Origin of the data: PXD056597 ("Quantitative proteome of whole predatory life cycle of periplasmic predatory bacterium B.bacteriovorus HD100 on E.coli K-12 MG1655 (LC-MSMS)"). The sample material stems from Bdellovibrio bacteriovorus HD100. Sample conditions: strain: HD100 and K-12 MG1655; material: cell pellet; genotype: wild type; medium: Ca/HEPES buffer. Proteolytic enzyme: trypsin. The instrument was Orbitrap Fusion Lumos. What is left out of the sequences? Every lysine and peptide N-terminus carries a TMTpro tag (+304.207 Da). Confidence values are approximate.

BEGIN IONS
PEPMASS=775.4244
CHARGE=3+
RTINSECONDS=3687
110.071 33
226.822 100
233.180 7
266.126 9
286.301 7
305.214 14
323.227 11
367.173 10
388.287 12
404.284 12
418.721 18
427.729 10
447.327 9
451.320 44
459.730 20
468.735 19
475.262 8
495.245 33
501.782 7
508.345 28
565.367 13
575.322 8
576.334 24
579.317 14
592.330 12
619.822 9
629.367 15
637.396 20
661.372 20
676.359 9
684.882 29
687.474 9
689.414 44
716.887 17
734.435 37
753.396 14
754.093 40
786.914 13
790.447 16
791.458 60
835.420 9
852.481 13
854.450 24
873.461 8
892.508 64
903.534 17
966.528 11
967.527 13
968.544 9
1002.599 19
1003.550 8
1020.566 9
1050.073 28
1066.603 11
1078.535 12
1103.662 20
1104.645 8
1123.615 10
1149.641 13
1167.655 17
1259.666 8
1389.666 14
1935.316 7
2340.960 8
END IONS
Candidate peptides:
1. M[+15.9949]IGMTLVTHQTGPEGK (confidence 75%)
2. MIGM[+15.9949]TLVTHQTGPEGK (confidence 25%)
Neutral mass: 2323.251 Da
Peaks accounted for (top candidate): H immonium = 110.071; cleaved tag = 305.214; int(THQ) = 367.173; y1 = 451.320; y7-H2O^2+ = 501.782; y2 = 508.345; y8^2+ = 579.317; y3 = 637.396; b10^2+ = 716.887; y4 = 734.435; b4 = 753.396; precursor-CH4SO^3+ = 754.093; b12-H2O^2+ = 786.914; b5-CH4SO = 790.447; y5 = 791.458; b5 = 854.450; y6 = 892.508; b6-CH4SO = 903.534; b6 = 967.527; b7-CH4SO = 1002.599; y7-NH3 = 1003.550; y7 = 1020.566; b7 = 1066.603; b8-H2O = 1149.641; b8 = 1167.655